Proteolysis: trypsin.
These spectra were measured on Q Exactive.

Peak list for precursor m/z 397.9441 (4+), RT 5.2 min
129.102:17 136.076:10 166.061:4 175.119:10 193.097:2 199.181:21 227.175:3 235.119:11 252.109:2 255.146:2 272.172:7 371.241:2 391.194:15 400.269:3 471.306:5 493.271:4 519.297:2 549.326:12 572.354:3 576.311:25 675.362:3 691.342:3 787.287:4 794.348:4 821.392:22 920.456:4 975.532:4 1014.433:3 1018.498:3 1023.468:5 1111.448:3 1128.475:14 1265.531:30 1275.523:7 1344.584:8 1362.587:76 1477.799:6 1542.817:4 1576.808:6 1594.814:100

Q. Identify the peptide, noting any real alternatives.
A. LIPHNGYCDGKSER (99%)

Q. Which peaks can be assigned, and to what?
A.
y12	1362.59
y11	1265.53
y5	576.31
a2	199.18
y3	391.19
y10	1128.48
internal PH	235.12
imm(Y)	136.08
y1	175.12
y12-H2O	1344.58
y7	794.35
y10-NH3	1111.45
b2	227.18
y9	1014.43
y6	691.34
internal HN	252.11